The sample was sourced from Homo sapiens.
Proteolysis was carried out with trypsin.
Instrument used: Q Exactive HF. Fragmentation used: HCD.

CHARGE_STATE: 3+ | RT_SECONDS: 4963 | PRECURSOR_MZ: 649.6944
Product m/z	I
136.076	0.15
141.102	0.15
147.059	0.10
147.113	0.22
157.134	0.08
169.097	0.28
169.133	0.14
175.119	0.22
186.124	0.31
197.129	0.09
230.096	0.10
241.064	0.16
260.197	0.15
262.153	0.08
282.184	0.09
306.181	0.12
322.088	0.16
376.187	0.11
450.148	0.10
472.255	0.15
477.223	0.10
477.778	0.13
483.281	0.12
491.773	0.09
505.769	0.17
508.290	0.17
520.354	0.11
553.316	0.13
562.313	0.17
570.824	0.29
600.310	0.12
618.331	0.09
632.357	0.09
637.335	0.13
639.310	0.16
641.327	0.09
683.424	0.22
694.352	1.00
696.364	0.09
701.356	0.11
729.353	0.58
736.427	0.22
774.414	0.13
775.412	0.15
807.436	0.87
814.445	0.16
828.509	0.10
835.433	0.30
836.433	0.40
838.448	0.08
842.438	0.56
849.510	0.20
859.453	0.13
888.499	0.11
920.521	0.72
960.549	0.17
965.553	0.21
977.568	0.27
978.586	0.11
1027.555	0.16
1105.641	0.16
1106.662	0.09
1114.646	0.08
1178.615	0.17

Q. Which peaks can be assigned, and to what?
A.
175.119: y1 +R
508.290: y4 +YGL
637.335: y5 +E
694.352: y6 +G
807.436: y7 +I
920.521: y8 +L
1105.641: y9 +K(cam)
472.255: b4
600.310: b5 +Q
729.353: b6 +E
842.438: b7 +L
1027.555: b8 +K(cam)
570.824: b9^2+ +L
505.769: b8-NH3^2+
562.313: b9-NH3^2+
701.356: a6
814.445: a7
136.076: immonium Y

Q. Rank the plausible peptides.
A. SRLDQELK(cam)LIGEYGLR, 0.90